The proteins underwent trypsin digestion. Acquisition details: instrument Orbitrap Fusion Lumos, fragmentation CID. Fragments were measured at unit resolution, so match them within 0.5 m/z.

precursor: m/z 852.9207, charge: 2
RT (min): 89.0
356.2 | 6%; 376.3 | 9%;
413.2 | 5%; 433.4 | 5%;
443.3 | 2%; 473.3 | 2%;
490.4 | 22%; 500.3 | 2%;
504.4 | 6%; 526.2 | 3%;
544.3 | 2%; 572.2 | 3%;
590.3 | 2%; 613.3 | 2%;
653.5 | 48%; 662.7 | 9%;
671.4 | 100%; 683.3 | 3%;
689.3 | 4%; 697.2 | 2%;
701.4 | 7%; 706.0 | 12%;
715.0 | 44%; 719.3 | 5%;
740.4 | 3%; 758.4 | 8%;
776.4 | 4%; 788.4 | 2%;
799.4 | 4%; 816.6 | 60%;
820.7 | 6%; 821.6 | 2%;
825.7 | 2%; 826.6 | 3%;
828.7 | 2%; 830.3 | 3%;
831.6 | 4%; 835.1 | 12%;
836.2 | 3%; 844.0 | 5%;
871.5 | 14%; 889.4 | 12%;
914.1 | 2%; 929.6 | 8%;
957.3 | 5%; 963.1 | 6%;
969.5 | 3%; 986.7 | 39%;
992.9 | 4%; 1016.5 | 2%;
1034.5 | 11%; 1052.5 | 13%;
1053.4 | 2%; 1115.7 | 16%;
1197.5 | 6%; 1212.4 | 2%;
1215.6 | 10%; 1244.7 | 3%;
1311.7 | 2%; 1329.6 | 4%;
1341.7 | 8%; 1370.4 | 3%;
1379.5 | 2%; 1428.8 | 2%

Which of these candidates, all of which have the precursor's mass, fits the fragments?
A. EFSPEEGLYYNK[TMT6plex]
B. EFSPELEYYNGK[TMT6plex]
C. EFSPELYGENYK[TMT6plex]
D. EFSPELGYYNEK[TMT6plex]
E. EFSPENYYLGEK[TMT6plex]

Candidate A, EFSPEEGLYYNK[TMT6plex].

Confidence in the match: very high
Peak labels:
- 376.3: y1
- 433.4: a4
- 443.3: b4-H2O
- 473.3: y2-NH3
- 490.4: y2
- 572.2: b5-H2O
- 590.3: b5
- 653.5: y3
- 662.7: y9-H2O++
- 671.4: y9++
- 701.4: b6-H2O
- 706.0: y10-H2O++
- 715.0: y10++
- 719.3: b6
- 758.4: b7-H2O
- 776.4: b7
- 799.4: y4-NH3
- 816.6: y4
- 844.0: precursor-H2O++
- 871.5: b8-H2O
- 889.4: b8
- 929.6: y5
- 969.5: y6-NH3
- 986.7: y6
- 1034.5: b9-H2O
- 1052.5: b9
- 1053.4: b9 13C
- 1115.7: y7
- 1197.5: b10-H2O
- 1215.6: b10
- 1244.7: y8
- 1329.6: b11
- 1341.7: y9
- 1428.8: y10